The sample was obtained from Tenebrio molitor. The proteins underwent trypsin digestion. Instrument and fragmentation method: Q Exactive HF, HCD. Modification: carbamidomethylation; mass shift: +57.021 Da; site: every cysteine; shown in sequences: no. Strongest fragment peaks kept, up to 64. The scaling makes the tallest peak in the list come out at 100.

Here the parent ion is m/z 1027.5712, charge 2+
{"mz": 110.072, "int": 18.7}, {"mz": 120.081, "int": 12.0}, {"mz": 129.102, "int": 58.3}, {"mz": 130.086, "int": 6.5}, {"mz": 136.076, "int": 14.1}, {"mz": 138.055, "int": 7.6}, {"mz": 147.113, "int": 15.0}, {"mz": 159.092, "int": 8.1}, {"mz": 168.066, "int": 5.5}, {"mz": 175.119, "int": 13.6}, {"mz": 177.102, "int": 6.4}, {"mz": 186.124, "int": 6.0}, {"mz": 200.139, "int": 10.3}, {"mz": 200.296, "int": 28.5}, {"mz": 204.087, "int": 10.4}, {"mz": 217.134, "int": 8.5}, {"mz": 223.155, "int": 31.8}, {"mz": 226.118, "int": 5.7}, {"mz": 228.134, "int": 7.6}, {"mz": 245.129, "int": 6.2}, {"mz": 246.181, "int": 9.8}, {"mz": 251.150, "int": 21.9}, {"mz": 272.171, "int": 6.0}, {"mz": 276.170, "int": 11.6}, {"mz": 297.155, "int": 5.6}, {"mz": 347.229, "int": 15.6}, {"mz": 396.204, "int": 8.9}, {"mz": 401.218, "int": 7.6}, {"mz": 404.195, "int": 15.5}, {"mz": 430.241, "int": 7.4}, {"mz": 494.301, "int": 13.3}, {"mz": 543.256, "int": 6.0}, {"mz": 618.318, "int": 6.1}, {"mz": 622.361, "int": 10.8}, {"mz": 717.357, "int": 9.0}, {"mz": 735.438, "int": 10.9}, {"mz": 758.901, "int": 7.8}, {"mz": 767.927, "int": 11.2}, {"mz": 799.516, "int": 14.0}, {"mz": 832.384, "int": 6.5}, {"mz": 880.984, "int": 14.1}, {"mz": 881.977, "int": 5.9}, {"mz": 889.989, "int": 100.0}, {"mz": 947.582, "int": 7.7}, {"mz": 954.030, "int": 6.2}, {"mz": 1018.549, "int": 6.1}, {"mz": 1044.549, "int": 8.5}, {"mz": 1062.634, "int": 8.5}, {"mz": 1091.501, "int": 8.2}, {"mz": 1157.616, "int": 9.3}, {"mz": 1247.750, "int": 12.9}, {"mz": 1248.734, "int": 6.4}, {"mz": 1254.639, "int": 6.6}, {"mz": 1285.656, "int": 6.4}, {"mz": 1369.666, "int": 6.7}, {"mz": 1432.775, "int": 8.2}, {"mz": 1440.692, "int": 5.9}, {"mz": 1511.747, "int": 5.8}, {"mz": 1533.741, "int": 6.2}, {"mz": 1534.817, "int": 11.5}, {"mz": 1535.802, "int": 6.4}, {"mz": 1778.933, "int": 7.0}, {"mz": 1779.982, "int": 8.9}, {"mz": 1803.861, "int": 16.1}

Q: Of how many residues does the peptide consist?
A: A total of 18 residues.

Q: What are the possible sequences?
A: FKPFGTEGKDLVIQFTVK, probability 99%

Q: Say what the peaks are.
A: {"147.113": "y1", "246.181": "y2", "347.229": "y3", "494.301": "y4", "622.361": "y5", "735.438": "y6", "947.582": "y8", "1062.634": "y9", "1247.750": "y11", "1534.817": "y14", "767.927": "y14++", "889.989": "y16++", "954.030": "y17++", "276.170": "b2", "1432.775": "b13", "129.102": "y1-H2O", "130.086": "y1-NH3", "880.984": "y16-H2O++", "1018.549": "precursor-H2O++", "120.081": "immonium F"}

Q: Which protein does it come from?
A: Vesicle-fusing ATPase (GEV33_010984, A0A8J6HBT9), residues 81 to 98.

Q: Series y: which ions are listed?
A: y1, y2, y3, y4, y5, y6, y8, y9, y11, y14, y16 and y17.